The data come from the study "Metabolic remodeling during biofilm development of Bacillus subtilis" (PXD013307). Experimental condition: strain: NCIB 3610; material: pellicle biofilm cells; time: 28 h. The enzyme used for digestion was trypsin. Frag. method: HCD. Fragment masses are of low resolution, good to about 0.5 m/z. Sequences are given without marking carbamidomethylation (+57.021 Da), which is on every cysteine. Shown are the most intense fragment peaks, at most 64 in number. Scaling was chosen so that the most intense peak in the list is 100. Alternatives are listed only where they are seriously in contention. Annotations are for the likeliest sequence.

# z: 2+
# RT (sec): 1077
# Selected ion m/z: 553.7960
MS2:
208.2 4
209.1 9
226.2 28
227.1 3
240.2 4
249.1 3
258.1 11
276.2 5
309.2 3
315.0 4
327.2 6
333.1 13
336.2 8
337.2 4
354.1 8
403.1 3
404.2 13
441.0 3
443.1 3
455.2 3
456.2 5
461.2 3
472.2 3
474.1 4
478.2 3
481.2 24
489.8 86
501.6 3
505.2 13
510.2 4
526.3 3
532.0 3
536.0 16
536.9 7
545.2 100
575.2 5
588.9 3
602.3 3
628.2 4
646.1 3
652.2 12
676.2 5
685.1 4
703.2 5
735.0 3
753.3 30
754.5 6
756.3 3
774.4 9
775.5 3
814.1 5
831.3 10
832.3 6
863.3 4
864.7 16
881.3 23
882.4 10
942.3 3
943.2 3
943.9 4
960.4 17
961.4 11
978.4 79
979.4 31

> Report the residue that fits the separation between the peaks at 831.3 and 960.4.
With a residue mass of 129.0, glutamate (E) matches the gap of 129.1.

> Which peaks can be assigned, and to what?
276.2	y2 +EK
333.1	y3 +G
404.2	y4 +A
505.2	y5 +T
652.2	y6 +F
753.3	y7 +T
881.3	y8 +Q
978.4	y9 +P
489.8	y9++
226.2	b2 +KP
354.1	b3 +Q
455.2	b4 +T
602.3	b5 +F
774.4	b7 +TA
831.3	b8 +G
960.4	b9 +E
258.1	y2-H2O
315.0	y3-H2O
863.3	y8-H2O
208.2	b2-H2O
209.1	b2-NH3
336.2	b3-H2O
756.3	b7-H2O
942.3	b9-H2O
545.2	p-H2O++
754.5	y7 M+1
775.5	b7 M+1
832.3	b8 M+1
882.4	y8 M+1
979.4	y9 M+1

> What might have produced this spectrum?
KPQTFTAGEK (0.99)

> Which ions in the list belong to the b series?
b2, b3, b4, b5, b7, b8 and b9.